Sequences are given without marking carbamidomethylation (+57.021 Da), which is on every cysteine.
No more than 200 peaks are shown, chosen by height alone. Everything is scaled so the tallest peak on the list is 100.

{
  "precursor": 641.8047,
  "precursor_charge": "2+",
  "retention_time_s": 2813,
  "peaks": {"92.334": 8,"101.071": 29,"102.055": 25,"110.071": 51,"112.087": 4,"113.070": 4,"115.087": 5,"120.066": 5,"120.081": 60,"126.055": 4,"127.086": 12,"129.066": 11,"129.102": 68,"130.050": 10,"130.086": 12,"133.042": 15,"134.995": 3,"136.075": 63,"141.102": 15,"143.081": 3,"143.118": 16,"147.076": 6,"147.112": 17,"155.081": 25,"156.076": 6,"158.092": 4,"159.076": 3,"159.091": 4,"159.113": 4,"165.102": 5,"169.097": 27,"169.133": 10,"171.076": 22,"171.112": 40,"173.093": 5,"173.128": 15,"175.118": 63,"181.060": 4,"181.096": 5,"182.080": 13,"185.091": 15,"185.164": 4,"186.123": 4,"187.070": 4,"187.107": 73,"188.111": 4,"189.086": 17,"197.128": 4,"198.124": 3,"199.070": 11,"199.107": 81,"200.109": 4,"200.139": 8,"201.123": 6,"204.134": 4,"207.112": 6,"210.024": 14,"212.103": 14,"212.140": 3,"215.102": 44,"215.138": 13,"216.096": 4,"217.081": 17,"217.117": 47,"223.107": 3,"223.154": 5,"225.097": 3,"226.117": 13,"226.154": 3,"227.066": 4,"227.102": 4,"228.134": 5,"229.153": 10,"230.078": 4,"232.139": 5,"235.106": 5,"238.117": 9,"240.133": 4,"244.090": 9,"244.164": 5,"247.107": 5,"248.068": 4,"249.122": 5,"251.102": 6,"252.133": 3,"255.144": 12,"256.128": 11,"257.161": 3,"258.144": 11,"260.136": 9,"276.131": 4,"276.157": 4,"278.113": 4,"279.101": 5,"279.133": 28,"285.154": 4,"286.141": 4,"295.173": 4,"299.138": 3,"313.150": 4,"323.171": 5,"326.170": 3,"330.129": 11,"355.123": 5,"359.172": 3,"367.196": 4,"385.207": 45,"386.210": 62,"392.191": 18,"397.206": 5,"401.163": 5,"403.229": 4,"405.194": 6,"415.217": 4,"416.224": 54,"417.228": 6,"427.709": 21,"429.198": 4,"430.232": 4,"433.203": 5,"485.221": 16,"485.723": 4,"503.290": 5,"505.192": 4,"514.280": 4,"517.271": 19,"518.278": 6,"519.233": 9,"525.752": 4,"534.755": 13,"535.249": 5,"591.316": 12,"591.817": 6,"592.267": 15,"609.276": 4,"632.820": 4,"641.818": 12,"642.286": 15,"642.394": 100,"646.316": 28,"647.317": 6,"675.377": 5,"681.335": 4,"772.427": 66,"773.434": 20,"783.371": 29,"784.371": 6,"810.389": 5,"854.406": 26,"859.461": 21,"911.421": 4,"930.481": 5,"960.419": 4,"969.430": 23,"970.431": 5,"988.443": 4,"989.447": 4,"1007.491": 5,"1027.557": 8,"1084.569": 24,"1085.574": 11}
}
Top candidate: VDVDAHENLDR, confident, 99%
Mods: none
Elemental formula: C52H83N17O21
Mass error: -0.1 ppm
Matched intensity: 25%
Backbone bonds with an ion: 9 of 10
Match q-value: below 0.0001
Neutral mass: 1281.595 Da
Stretches of unproven order: L9-D10
Marked peaks:
- imm(E), 102.06
- imm(H), 110.07
- imm(R-NH3), 112.09
- y1-NH3, 158.09
- y1, 175.12
- a2, 187.11
- a2 M+1, 188.11
- b2, 215.10
- int VDA, 286.14
- int DVD, 330.13
- y6++, 392.19
- int DVDA, 401.16
- y3, 403.23
- y7++, 427.71
- b4, 429.20
- y8++, 485.22
- y8++ M+1, 485.72
- y4, 517.27
- y4 M+1, 518.28
- y9-H2O++, 525.75
- y9++, 534.76
- y10++, 592.27
- y5, 646.32
- y5 M+1, 647.32
- y6, 783.37
- y6 M+1, 784.37
- y7, 854.41
- y8, 969.43
- y8 M+1, 970.43

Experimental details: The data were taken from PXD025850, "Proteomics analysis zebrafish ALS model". Species: Danio rerio. For digestion, trypsin was used. The experiment used Q Exactive as its mass spectrometer.